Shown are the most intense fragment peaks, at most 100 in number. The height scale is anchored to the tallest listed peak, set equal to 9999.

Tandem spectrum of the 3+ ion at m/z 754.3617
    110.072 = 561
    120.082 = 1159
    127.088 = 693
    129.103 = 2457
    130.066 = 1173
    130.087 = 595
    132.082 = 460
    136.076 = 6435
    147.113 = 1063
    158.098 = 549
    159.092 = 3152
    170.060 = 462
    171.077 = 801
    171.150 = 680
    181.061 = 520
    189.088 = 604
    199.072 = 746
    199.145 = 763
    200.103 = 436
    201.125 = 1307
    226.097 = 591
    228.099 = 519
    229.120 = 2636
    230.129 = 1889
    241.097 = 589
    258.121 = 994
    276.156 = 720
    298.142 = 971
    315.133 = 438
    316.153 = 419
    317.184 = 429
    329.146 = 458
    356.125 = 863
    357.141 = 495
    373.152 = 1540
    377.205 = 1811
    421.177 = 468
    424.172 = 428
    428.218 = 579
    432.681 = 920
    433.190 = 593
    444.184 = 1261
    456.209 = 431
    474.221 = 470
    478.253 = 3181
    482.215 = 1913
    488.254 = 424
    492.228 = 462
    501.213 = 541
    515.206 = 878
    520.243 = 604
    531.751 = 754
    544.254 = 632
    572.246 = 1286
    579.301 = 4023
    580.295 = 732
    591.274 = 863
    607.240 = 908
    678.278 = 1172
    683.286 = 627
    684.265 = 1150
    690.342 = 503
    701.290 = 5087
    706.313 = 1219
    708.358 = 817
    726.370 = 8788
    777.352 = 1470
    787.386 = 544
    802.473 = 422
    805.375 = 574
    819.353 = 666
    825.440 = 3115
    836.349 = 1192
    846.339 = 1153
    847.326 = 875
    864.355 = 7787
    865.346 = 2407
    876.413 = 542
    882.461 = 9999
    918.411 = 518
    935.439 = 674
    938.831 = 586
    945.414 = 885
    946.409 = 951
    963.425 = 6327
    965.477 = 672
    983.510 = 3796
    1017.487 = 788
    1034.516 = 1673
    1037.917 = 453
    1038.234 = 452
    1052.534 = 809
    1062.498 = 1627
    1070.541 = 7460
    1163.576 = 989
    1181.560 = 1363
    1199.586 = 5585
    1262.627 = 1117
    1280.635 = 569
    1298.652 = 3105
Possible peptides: {"WADAGAEYVVESTGVFTTTEK": "99%"}
Modifications: none; Formula: C101H149N23O36; Theoretical neutral mass: 2260.0536 Da; Bond coverage: 17 of 20; Protein: Glyceraldehyde-3-phosphate dehydrogenase (GAPDH, A0A6J0UNX2); Residues: 85-105; Organism: Pogona vitticeps; Precursor neutral mass: 2260.063 Da; Residues the ladder does not order: W1-D3, A4-G5
Fragment matches: {"y8": 882.461, "y6": 726.370, "b8": 864.355, "y10": 1070.541, "Imm-Y": 136.076, "b9": 963.425, "y11": 1199.586, "b7": 701.290, "y5": 579.301, "y9": 983.510, "y4": 478.253, "Imm-W": 159.092, "y7": 825.440, "y12": 1298.652, "internal-VE": 229.120, "y1-H2O": 129.103, "a2": 230.129, "y3": 377.205, "b10": 1062.498, "b3": 373.152, "internal-VE-CO": 201.125, "b6": 572.246, "Imm-F": 120.082, "b8-H2O": 846.339, "y1": 147.113, "internal-VES-H2O": 298.142, "b9-H2O isotope": 946.409, "b9-H2O": 945.414, "y6-H2O": 708.358, "y10-H2O": 1052.534, "internal-ST-H2O": 171.077, "internal-VV": 199.145, "y2": 276.156, "internal-VV-CO": 171.150, "a6": 544.254, "b7-H2O": 683.286, "internal-ST": 189.088, "y1-NH3": 130.087, "y12-H2O": 1280.635, "b5": 501.213, "internal-GAEY": 421.177, "internal-AGAE": 329.146, "internal-ADAG": 315.133, "internal-AGA": 200.103, "internal-VES": 316.153}

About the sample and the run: Species listed for the study: Anolis carolinensis and Pogona vitticeps. Sample details: material: back skin. Cleaved with trypsin. Instrument and fragmentation method: Orbitrap Exploris 480, HCD.